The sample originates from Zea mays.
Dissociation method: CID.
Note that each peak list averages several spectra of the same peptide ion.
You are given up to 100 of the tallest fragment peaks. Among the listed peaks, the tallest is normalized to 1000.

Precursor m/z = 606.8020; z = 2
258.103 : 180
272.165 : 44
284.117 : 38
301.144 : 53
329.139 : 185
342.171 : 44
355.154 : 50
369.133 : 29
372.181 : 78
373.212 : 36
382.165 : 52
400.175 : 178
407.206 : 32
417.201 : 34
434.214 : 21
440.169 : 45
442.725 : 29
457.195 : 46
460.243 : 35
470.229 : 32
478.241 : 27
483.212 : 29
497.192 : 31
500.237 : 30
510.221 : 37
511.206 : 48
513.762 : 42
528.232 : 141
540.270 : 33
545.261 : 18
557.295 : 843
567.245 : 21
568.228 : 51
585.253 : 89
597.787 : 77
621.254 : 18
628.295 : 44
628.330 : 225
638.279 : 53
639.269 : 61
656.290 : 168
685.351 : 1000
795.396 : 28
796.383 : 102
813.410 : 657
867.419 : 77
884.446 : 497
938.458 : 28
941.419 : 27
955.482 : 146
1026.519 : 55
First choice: GEAAAQGAPSTPR, 0.99
Intensity explained: 94%
From protein: Phosphoenolpyruvate carboxykinase (ATP) (Q9SLZ0)
Taxon: Zea mays
Assignments: 258.103 -> b3, 272.165 -> y2, 301.144 -> a4, 329.139 -> b4, 342.171 -> int AAAQ, 372.181 -> a5, 373.212 -> y3, 382.165 -> b5-H2O, 400.175 -> b5, 407.206 -> y8^2, 434.214 -> y9-NH3^2, 442.725 -> y9^2, 460.243 -> y4, 478.241 -> y10^2, 500.237 -> a6, 510.221 -> b6-H2O, 511.206 -> b6-NH3, 513.762 -> y11^2, 528.232 -> b6, 540.270 -> y5-NH3, 557.295 -> y5, 567.245 -> b7-H2O, 568.228 -> b7-NH3, 585.253 -> b7, 597.787 -> precursor-H2O^2, 628.295 -> a8, 628.330 -> y6, 638.279 -> b8-H2O, 639.269 -> b8-NH3, 656.290 -> b8, 685.351 -> y7, 795.396 -> y8-H2O, 796.383 -> y8-NH3, 813.410 -> y8, 867.419 -> y9-NH3, 884.446 -> y9, 938.458 -> y10-NH3, 941.419 -> b11, 955.482 -> y10, 1026.519 -> y11